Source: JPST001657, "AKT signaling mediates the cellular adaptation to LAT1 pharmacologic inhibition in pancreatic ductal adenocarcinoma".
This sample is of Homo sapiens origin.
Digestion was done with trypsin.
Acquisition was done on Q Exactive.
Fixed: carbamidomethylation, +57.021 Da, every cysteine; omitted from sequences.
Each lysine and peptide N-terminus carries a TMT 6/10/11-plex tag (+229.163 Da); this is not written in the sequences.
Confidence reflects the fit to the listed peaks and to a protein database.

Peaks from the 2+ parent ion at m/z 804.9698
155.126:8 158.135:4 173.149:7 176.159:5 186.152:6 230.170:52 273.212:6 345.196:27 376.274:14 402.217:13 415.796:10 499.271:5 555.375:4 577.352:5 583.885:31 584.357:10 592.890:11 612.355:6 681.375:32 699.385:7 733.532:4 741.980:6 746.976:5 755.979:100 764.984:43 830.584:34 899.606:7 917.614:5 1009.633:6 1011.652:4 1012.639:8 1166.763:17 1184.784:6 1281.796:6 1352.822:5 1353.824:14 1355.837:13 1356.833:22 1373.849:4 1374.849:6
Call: DGPIS(ph)PKK, probability 99%
Modifications: phosphorylation on S5; Molecular formula: C61[13C]12H125N13[15N]3O21P; Share of listed intensity explained: 62%; Bond coverage: 7 of 7; Protein: PH-interacting protein (PHIP, Q8WWQ0); Protein positions: 907-914; Precursor neutral mass: 1607.925 Da; Stretches of unproven order: none
What each peak is: [(755.98, "precursor-H3PO4++"), (230.17, "cleaved tag"), (830.58, "y3+"), (681.38, "b5-H3PO4+"), (583.89, "y7-H3PO4++"), (345.20, "b1+"), (1166.76, "y7-H3PO4+"), (376.27, "y1+"), (402.22, "b2+"), (584.36, "a4+"), (899.61, "y4-H3PO4+"), (612.36, "b4+"), (499.27, "b3+"), (555.38, "y6-H3PO4++"), (733.53, "y2+")]